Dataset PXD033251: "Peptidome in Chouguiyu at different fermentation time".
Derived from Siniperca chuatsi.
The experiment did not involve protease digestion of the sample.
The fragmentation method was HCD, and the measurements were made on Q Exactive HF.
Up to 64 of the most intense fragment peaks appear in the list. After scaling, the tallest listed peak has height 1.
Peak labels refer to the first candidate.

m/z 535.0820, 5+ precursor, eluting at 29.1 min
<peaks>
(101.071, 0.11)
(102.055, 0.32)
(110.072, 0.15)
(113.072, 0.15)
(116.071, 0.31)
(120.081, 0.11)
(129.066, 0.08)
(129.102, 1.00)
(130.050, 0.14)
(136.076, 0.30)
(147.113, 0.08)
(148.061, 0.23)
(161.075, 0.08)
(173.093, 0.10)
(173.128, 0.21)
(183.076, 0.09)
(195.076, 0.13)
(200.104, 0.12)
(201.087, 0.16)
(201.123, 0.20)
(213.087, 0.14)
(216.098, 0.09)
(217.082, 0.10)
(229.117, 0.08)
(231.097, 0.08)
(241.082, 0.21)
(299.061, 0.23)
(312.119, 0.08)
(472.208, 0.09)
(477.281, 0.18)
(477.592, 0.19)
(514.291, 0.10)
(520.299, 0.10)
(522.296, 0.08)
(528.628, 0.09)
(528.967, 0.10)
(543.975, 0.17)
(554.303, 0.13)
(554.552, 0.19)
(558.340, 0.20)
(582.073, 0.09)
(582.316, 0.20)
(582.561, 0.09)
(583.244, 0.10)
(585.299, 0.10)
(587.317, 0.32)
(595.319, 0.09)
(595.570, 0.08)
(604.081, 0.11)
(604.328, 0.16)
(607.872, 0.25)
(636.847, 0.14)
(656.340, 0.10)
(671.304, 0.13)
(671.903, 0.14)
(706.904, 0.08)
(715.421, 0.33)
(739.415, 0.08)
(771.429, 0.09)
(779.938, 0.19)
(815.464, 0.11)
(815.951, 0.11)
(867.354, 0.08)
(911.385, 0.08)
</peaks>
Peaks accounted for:
  558.340 y9^2+
  607.872 y10^2+
  671.903 y11^2+
  715.421 y12^2+
  477.281 y12^3+
  779.938 y13^2+
  520.299 y13^3+
  815.464 y14^2+
  543.975 y14^3+
  587.317 y5-NH3
  706.904 y12-NH3^2+
  771.429 y13-NH3^2+
  241.082 b2-H2O
  312.119 b3-H2O
  911.385 b8-H2O
  102.055 a1
  231.097 a2
  101.071 Imm-Q
Candidate: EEAQERADIAESQVNKLRVKSRD (prob. 0.90)
Error: +1.9 ppm; Cleavages seen: 6 of 22; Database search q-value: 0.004